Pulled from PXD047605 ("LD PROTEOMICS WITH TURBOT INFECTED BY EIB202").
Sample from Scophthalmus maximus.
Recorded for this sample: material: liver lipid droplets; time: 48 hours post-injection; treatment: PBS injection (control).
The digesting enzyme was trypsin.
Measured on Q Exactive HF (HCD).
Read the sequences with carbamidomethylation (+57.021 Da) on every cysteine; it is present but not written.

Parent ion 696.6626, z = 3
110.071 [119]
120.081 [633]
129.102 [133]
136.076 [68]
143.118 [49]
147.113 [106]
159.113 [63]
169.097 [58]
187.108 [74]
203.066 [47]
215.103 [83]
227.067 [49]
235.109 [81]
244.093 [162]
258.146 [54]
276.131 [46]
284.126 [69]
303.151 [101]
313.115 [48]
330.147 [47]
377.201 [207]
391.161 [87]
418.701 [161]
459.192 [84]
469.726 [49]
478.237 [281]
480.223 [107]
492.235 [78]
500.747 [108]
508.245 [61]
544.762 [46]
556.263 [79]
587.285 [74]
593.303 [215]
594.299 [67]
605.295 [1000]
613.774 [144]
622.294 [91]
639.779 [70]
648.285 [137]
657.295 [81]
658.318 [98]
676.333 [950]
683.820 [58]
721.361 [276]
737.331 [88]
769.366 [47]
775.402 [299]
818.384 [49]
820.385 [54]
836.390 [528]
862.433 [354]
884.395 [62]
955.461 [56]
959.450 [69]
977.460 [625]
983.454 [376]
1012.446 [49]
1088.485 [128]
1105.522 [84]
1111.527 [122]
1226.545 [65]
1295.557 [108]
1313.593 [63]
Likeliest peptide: VDQHLQDFQDSVAPMTEK
Posterior probability: 99%
Modifications: none
Chemical formula: C89H138N24O32S
Monoisotopic mass: 2086.9630 Da
Precursor mass error: +1.4 ppm
Intensity explained: 84%
Backbone bonds with an ion: 14 of 17
Source protein: Putative apolipoprotein A-IV-like (LOC118312721, A0A2U9AXK0)
Residues: 189-206
Organism: Scophthalmus maximus
Measured neutral mass: 2086.966 Da
Labelled peaks:
y1+ 147.113
y3+ 377.201
y4+ 508.245
y5+ 605.295
y5++ 303.151
y6+ 676.333
y7+ 775.402
y8+ 862.433
y9+ 977.460
y10+ 1105.522
b2+ 215.103
b4+ 480.223
b5+ 593.303
b6+ 721.361
b7+ 836.390
b7++ 418.701
b8+ 983.454
b8++ 492.235
b9+ 1111.527
b9++ 556.263
b10+ 1226.545
b10++ 613.774
b11+ 1313.593
b11++ 657.295
y1-H2O+ 129.102
y2-H2O+ 258.146
y5-H2O+ 587.285
y6-H2O+ 658.318
y9-H2O+ 959.450
y10-NH3+ 1088.485
b7-H2O+ 818.384
b11-H2O+ 1295.557
b11-H2O++ 648.285
a2+ 187.108
a8+ 955.461
internal-AP 169.097
internal-DS 203.066
internal-DQ 244.093
internal-PMT 330.147
internal-QDF 391.161
internal-PMTE 459.192
immonium H 110.071
immonium F 120.081